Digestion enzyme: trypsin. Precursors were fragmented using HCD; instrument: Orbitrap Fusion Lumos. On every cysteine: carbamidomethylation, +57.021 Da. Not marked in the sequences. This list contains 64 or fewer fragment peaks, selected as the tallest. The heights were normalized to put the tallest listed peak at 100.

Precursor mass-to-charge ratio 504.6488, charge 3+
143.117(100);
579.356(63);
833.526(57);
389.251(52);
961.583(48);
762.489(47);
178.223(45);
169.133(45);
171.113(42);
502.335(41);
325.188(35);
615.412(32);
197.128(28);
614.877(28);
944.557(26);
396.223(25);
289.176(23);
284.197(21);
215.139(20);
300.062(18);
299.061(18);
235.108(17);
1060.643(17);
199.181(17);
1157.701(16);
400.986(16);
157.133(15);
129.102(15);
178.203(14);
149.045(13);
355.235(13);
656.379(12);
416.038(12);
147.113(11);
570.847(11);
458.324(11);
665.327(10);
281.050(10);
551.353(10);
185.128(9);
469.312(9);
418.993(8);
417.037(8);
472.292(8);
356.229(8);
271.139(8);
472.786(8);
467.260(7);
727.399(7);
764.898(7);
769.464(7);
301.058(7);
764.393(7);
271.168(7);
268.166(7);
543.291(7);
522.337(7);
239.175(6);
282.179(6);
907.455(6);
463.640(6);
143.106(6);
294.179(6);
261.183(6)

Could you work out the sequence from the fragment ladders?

The precursor, m/z 504.6488 with charge state 3+, has neutral mass 1510.925 Da.

y fragments, read from the C-terminus, starting with one water and one proton (19.018):
y1 147.113: +128.095 = K
y ion 389.251: +242.138 = tentatively E + L/I, or K + N, order unknown
y ion 502.335: +113.084 = L/I
y ion 615.412: +113.077 = L/I
y ion 762.489: +147.077 = F
y ion 833.526: +71.037 = A
y ion 961.583: +128.057 = Q
y ion 1060.643: +99.060 = V
y ion 1157.701: +97.058 = P
Mass difference, last y ion to MH+: 354.23 = a stretch that the mass alone does not identify

b series, read from the N-terminus, beginning at a proton (1.007):
b2 171.113: +170.106 = tentatively A + V, or G + L/I, order unknown
b3 284.197: +113.084 = L/I
b4 355.235: +71.038 = A
b6 551.353: +196.118 = tentatively P + V, order unknown

Putting the steps together: (170.106 Da)LAPVQAFLL(242.138 Da)K. This is not a full sequence. L = Leu or Ile.

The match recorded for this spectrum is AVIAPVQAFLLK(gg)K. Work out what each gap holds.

AV accounts for the 170.106 gap (calc. 170.106).
K(gg) accounts for the 242.138 gap (calc. 242.138).
The whole peptide comes to 1510.924 Da, against 1510.925 measured.

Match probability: 99%
Marked peaks: 129.102 [y1-H2O]; 143.117 [a2]; 147.113 [y1]; 157.133 [int IA-CO]; 169.133 [int PV-CO]; 171.113 [b2]; 185.128 [int IA]; 197.128 [int PV]; 268.166 [int APV]; 284.197 [b3]; 325.188 [int PVQ]; 355.235 [b4]; 356.229 [int LK(gg)]; 389.251 [y2]; 396.223 [int APVQ]; 469.312 [int LLK(gg)]; 472.786 [y7-NH3²⁺]; 502.335 [y3]; 543.291 [int PVQAF]; 551.353 [b6]; 570.847 [y9-NH3²⁺]; 579.356 [y9²⁺]; 614.877 [y10²⁺]; 615.412 [y4]; 656.379 [int PVQAFL]; 762.489 [y5]; 833.526 [y6]; 944.557 [y7-NH3]; 961.583 [y7]; 1060.643 [y8]; 1157.701 [y9]